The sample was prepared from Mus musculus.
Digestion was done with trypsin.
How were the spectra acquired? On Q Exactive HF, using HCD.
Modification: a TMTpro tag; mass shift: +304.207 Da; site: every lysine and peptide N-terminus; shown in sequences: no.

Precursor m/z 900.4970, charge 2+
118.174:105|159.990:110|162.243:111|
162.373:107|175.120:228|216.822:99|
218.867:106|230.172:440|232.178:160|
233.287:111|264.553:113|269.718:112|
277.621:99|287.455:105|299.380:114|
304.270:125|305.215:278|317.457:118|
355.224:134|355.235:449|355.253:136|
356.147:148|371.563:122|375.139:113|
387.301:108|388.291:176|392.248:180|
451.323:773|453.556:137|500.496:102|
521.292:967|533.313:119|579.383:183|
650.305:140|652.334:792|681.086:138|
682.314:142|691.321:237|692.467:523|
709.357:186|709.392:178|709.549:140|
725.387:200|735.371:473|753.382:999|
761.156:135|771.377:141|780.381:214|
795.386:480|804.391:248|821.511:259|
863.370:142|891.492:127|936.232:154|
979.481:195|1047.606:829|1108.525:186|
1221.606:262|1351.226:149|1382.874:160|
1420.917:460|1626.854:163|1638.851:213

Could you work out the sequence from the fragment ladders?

The precursor m/z of 900.4970 at charge 2+ translates to a neutral mass of 1798.979 Da.

Reading from the C-terminal end, the y series starts at water plus a proton (19.018):
y1 451.323: +432.305 = K(+304.21)
y2 579.383: +128.060 = Q
y3 692.467: +113.084 = L/I
y4 821.511: +129.044 = E
y6 1047.606: +226.095 = a gap that could be E + P
From the last y ion up to MH+: 752.38 = an unresolved gap

b series from the N-terminal end, starting value H+ (1.007):
b1 392.248: +391.241 = S with the terminal +304.21
b2 521.292: +129.044 = E
b3 652.334: +131.042 = M
b4 753.382: +101.048 = T
b6 979.481: +226.099 = a gap that could be E + P
b7 1108.525: +129.044 = E
b8 1221.606: +113.081 = L/I
The whole peptide (MH+ - H2O) lies 560.37 above the last b ion, matching a gap that could be K(+304.21) + Q

Result: SEMT(226.099 Da)ELQK, incomplete where a mass is shown. L is written for L/I.

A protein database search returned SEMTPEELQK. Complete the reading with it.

226.099 = PE (calculated 226.095)
The peptide's calculated mass is 1798.963 Da.

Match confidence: firm, 99%
Annotation: 305.215 (tag ion), 356.147 (PEE internal), 392.248 (b1), 451.323 (y1), 521.292 (b2), 579.383 (y2), 652.334 (b3), 692.467 (y3), 725.387 (a4), 735.371 (b4-H2O), 753.382 (b4), 821.511 (y4), 891.492 (precursor-H2O(2+)), 979.481 (b6), 1047.606 (y6), 1108.525 (b7), 1221.606 (b8)